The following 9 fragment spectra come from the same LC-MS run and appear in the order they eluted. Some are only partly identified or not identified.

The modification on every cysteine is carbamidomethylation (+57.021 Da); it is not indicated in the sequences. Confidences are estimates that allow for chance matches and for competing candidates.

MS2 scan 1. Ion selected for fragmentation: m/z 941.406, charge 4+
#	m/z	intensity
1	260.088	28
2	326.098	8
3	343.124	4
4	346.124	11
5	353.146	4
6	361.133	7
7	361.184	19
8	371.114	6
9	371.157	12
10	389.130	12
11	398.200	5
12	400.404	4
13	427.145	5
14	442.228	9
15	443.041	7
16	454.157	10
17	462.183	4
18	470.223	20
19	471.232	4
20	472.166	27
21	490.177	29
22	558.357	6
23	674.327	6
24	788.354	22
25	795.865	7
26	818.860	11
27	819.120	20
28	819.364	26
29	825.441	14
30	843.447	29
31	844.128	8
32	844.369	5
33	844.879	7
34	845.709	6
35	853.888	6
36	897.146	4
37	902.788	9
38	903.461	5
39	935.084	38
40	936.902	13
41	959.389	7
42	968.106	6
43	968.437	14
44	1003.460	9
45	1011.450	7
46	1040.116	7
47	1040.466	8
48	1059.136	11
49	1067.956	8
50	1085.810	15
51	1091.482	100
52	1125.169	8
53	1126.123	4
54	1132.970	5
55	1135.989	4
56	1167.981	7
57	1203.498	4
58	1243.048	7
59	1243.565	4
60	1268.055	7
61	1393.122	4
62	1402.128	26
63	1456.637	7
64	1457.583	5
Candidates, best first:
- SGDETPGSEVPGDKAAEEQGDDQDSEKSKPAGSDGER isolated at M+1 | 70%
- SGDETPGSEVPGDKAAEEQ[+0.9840]GDDQDSEKSKPAGSDGER | 5%
- SGDETPGSEVPGDKAAEEQGDDQ[+0.9840]DSEKSKPAGSDGER | 5%
Species: Homo sapiens
Fragment assignments for the leading candidate: 260.088 b(3)+ | 346.124 internal-DET | 361.133 a(4)+ | 361.184 y(3)+ | 371.114 b(4)-H2O+ | 371.157 internal-PGSE | 389.130 b(4)+ | 398.200 internal-PGDK | 462.183 a(5)+ | 470.223 internal-PGSEV | 472.166 b(5)-H2O+ | 490.177 b(5)+ | 674.327 y(13)++ | 788.354 y(8)+ | 795.865 y(15)++ | 844.369 y(16)-H2O++ | 844.879 y(16)-NH3++ | 935.084 y(27)+++ | 936.902 parent-NH3++++ | 959.389 b(10)+ | 968.106 y(28)+++ | 968.437 y(28)+++ iso1 | 1040.116 y(30)+++ | 1059.136 y(31)+++ | 1067.956 y(20)++ | 1091.482 y(32)+++ | 1125.169 y(33)+++ | 1167.981 y(22)++ | 1203.498 y(23)++ | 1393.122 y(27)-H2O++ | 1402.128 y(27)++

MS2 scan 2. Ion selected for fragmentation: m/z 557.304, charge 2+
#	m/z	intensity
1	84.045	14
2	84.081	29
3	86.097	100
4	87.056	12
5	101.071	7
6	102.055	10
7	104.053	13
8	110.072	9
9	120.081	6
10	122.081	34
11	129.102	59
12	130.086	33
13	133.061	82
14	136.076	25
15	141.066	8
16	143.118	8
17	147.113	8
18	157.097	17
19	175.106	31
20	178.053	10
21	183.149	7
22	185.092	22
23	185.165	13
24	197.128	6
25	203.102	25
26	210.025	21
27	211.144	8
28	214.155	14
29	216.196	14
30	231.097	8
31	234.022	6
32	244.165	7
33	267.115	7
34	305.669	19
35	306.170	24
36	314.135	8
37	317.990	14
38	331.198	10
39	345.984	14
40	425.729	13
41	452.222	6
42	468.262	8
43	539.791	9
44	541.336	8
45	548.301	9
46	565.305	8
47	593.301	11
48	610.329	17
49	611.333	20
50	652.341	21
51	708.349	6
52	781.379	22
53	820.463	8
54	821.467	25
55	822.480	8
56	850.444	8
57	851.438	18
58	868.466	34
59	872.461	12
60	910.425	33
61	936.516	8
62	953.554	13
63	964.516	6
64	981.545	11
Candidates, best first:
- QISRPSAAGIN | 60%
Fragment assignments: 84.045 imm Q-NH3 | 86.097 imm L/I | 87.056 imm N | 101.071 a(1)+ | 133.061 y(1)+ | 214.155 a(2)+ | 425.729 b(9)-H2O++ | 468.262 b(4)-NH3+ | 548.301 parent-H2O++ | 565.305 b(5)-NH3+ | 652.341 b(6)-NH3+ | 850.444 b(9)-H2O+ | 851.438 b(9)-NH3+ | 868.466 b(9)+ | 872.461 y(9)+ | 953.554 a(10)+ | 964.516 b(10)-NH3+ | 981.545 b(10)+

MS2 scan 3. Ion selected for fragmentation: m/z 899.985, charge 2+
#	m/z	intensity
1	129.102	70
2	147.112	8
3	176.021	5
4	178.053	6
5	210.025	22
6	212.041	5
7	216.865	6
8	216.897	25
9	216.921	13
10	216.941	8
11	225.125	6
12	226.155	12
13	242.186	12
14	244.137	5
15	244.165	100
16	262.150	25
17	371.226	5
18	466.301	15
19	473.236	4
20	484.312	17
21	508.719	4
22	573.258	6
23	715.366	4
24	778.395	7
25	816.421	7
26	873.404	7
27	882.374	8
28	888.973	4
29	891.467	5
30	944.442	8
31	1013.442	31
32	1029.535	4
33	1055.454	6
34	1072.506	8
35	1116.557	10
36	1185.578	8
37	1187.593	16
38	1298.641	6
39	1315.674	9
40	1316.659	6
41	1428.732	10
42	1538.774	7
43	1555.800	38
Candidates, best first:
- [+42.0106]-SLKLQASNVTNKNDPK | 90%
Molecular formula: C76H131N23O27; Matched intensity: 63%; Species: Homo sapiens
Fragment assignments: 129.102 y(1)-H2O+ | 147.112 y(1)+ | 225.125 b(2)-H2O+ | 226.155 y(2)-H2O+ | 242.186 internal-LK | 244.165 y(2)+ | 371.226 b(3)+ | 466.301 b(4)-H2O+ | 473.236 y(4)+ | 484.312 b(4)+ | 715.366 y(6)+ | 778.395 b(14)++ | 816.421 y(7)+ | 891.467 parent-NH3++ | 1029.535 y(9)+ | 1116.557 y(10)+ | 1187.593 y(11)+ | 1298.641 y(12)-NH3+ | 1315.674 y(12)+ | 1428.732 y(13)+ | 1538.774 b(14)-NH3+ | 1555.800 b(14)+

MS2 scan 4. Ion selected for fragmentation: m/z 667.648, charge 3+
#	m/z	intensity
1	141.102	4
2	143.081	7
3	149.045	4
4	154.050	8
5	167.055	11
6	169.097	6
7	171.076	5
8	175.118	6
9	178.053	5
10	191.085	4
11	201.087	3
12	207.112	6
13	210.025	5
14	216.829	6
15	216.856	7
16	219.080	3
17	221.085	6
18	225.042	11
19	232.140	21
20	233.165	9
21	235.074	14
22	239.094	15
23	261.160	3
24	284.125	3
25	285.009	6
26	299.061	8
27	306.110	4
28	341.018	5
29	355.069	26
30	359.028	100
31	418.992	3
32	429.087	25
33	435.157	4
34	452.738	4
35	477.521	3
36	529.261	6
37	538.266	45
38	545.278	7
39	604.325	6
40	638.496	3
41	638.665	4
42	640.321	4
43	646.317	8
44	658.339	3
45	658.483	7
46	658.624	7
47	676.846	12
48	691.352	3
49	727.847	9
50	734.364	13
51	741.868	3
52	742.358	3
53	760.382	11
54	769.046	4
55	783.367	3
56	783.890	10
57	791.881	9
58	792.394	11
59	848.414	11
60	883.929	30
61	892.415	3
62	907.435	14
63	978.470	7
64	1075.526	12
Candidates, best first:
- SM[+15.9949]AEVDAAMAARPHSIDGR | 90%
Molecular formula: C80H133N27O29S2; Matched intensity: 22%; Species: Homo sapiens
Fragment assignments: 171.076 b(2)-CH4SO+ | 175.118 y(1)+ | 232.140 y(2)+ | 235.074 b(2)+ | 306.110 b(3)+ | 435.157 b(4)+ | 646.317 parent-CH4SO+++ | 676.846 y(13)++ | 734.364 y(14)++ | 783.890 y(15)++ | 848.414 y(16)++ | 883.929 y(17)++

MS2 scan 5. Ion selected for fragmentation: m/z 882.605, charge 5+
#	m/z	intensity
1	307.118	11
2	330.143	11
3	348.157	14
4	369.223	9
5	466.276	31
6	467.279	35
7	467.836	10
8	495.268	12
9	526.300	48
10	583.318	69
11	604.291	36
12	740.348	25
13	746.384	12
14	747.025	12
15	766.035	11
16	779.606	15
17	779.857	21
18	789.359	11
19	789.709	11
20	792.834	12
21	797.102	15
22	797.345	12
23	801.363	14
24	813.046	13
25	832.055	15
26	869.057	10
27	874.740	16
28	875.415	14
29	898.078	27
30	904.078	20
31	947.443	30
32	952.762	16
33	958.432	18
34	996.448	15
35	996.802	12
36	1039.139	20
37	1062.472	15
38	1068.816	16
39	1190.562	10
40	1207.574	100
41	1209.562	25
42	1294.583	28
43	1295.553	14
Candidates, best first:
- KQPHGGQQKPSYGSGYQSHQGQQQSYN[+0.9840]QSPYSNYGPPQGK | 15%
- KQPHGGQQKPSYGSGYQSHQGQQQSYNQ[+0.9840]SPYSNYGPPQGK | 10%
- KQPHGGQQKPSYGSGYQSHQGQQQ[+0.9840]SYNQSPYSNYGPPQGK | 10%
- KQPHGGQQKPSYGSGYQSHQGQQ[+0.9840]QSYNQSPYSNYGPPQGK | 10%
These differ only in where the modification sits.
Fragment assignments for the leading candidate: 330.143 internal-PSY-H2O | 348.157 internal-PSY | 495.268 b(9)++ | 526.300 y(5)+ | 583.318 y(6)+ | 604.291 y(11)++ | 746.384 y(7)+ | 789.359 b(22)+++ | 832.055 b(23)+++ | 874.740 b(24)+++ | 947.443 y(9)+ | 958.432 y(17)++ | 996.448 b(27)+++ | 1039.139 b(28)+++ | 1190.562 y(11)-NH3+ | 1207.574 y(11)+ | 1294.583 y(12)+

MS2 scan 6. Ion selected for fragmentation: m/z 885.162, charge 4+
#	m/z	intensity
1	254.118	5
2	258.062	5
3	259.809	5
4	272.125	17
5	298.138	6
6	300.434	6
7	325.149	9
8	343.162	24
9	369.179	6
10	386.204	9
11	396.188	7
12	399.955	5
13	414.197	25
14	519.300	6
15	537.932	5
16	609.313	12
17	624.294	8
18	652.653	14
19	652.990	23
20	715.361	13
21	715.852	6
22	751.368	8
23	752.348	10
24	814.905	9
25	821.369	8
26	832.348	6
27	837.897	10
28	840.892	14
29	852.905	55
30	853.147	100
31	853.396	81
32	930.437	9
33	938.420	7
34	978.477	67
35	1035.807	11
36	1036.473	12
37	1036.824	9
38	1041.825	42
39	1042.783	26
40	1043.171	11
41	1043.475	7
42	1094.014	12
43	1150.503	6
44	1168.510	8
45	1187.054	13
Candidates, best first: unassigned

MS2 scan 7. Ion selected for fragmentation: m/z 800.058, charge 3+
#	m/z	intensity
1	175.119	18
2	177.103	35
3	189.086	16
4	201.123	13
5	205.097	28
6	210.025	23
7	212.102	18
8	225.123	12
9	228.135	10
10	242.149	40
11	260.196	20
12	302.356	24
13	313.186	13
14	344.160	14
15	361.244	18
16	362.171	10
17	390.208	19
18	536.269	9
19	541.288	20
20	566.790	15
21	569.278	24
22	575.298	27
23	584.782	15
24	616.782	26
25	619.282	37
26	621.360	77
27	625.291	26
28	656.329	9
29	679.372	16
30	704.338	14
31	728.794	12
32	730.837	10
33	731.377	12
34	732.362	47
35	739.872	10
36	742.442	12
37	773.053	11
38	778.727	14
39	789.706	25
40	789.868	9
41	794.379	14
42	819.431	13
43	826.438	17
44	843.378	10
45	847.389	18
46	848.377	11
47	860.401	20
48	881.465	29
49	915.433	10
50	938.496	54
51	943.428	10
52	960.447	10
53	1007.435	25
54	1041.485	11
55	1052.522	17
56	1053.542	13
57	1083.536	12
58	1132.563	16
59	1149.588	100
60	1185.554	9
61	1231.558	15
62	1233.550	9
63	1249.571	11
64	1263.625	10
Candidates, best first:
- GFLNHYQM[+15.9949]KNPNGPYPYTLK | 99%
Molecular formula: C111H160N28O30S; Matched intensity: 57%; Species: Homo sapiens
Fragment assignments: 177.103 a(2)+ | 205.097 b(2)+ | 212.102 internal-NP | 228.135 internal-LN | 260.196 y(2)+ | 344.160 internal-PYT-H2O | 361.244 y(3)+ | 362.171 internal-PYT | 541.288 a(5)+ | 566.790 y(10)-NH3++ | 569.278 b(5)+ | 575.298 y(10)++ | 616.782 b(10)-NH3++ | 621.360 y(5)+ | 625.291 b(10)++ | 730.837 b(12)++ | 778.727 parent-CH4SO+++ | 794.379 parent-NH3+++ | 843.378 b(7)-NH3+ | 860.401 b(7)+ | 881.465 y(7)+ | 915.433 y(15)++ | 938.496 y(8)+ | 1007.435 b(8)+ | 1052.522 y(9)+ | 1132.563 y(10)-NH3+ | 1149.588 y(10)+ | 1231.558 b(10)-H2O+ | 1249.571 b(10)+ | 1263.625 y(11)+

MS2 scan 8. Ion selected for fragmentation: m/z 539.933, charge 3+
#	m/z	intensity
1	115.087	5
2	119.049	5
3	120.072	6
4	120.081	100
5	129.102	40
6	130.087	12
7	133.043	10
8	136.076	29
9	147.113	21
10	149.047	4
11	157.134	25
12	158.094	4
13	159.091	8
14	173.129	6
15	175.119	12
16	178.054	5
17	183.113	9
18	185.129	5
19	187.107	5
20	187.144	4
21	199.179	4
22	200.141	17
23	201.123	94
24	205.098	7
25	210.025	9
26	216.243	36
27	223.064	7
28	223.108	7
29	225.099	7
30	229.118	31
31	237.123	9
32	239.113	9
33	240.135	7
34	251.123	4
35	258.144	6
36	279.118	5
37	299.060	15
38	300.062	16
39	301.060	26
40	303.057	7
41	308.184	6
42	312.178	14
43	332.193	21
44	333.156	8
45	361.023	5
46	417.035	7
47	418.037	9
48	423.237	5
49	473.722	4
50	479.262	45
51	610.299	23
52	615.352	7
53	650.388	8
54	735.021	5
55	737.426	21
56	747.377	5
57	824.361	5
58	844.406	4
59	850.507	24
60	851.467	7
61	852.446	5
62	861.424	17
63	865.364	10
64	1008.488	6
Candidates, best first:
- AITHLN[-17.0265]NNFMFGQK | 30%
- AITHLNN[-17.0265]NFMFGQK | 30%
- AITHLNNN[-17.0265]FMFGQK | 15%
These differ only in where the modification sits.
Fragment assignments for the leading candidate: 120.081 imm F | 129.102 y(1)-H2O+ | 130.087 y(1)-NH3+ | 147.113 y(1)+ | 157.134 a(2)+ | 185.129 b(2)+ | 240.135 y(4)++ | 258.144 y(2)-NH3+ | 332.193 y(3)+ | 333.156 internal-FGQ | 423.237 b(4)+ | 479.262 y(4)+ | 610.299 y(5)+ | 747.377 b(7)+ | 844.406 b(8)-NH3+ | 861.424 b(8)+ | 1008.488 b(9)+

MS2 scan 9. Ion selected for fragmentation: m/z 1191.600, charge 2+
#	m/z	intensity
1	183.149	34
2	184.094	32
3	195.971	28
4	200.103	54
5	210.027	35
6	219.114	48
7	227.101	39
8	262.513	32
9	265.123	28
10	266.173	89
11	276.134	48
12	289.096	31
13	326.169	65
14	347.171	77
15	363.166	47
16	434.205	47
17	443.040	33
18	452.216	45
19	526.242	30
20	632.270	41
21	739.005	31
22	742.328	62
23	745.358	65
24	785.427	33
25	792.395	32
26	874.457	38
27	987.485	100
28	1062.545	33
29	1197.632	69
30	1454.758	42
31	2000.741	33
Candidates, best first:
- LTECQLKNPISGLLEYAQFAS | 90%
Molecular formula: C106H168N26O34S; Matched intensity: 42%; Species: Homo sapiens
Fragment assignments: 326.169 b(3)-H2O+ | 347.171 internal-AQF | 363.166 internal-YAQ | 434.205 y(4)-H2O+ | 452.216 y(4)+ | 632.270 b(5)+ | 745.358 b(6)+ | 987.485 b(8)+ | 1197.632 b(10)+ | 1454.758 b(13)+

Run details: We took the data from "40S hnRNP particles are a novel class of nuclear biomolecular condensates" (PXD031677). organism=Homo sapiens. Digestion was done with trypsin.